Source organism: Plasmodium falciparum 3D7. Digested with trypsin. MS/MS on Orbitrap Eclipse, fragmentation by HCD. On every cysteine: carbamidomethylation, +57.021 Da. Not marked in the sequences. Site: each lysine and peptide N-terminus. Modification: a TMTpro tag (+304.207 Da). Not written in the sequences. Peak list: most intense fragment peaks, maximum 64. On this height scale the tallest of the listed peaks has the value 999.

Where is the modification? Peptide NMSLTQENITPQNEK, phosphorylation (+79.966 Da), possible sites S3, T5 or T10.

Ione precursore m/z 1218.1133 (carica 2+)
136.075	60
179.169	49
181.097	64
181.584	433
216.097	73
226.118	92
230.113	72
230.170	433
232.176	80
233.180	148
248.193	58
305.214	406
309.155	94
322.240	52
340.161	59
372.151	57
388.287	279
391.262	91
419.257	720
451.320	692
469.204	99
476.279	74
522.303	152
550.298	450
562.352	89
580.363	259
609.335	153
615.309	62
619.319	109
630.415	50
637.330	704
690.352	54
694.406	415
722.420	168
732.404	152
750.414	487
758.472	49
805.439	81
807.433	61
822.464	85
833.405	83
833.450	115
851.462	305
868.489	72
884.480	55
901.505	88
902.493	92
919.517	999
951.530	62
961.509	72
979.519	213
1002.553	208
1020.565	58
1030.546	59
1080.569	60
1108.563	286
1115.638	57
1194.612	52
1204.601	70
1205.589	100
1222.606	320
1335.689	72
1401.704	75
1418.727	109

With the modification at T10, the peptide reads NMSLTQENIT[Phospho]PQNEK. Placement on T10 fits b5 at 851.462, b7 at 1108.563 and b8 at 1222.606; placement on T5 does not. The signal assigned to b3 at 637.330, b4 at 750.414 and b8 at 1222.606 is compatible with T10 and not with S3.

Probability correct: 0.99
Fragment ions: 226.118 -> internal PQ; 230.113 -> internal TQ; 305.214 -> whole tag; 340.161 -> internal PQN; 372.151 -> internal QEN; 391.262 -> a1; 419.257 -> b1; 451.320 -> y1; 469.204 -> internal PQNE; 522.303 -> a2; 550.298 -> b2; 562.352 -> y2-H2O; 580.363 -> y2; 609.335 -> a3; 619.319 -> b3-H2O; 637.330 -> b3; 694.406 -> y3; 722.420 -> a4; 732.404 -> b4-H2O; 750.414 -> b4; 805.439 -> y4-NH3; 822.464 -> y4; 833.450 -> b5-H2O; 851.462 -> b5; 901.505 -> y5-H2O; 902.493 -> y5-NH3; 919.517 -> y5; 951.530 -> a6; 961.509 -> b6-H2O; 979.519 -> b6; 1002.553 -> y6-H3PO4; 1080.569 -> a7; 1108.563 -> b7; 1115.638 -> y7-H3PO4; 1194.612 -> a8; 1204.601 -> b8-H2O; 1205.589 -> b8-NH3; 1222.606 -> b8; 1335.689 -> b9; 1418.727 -> b10-H3PO4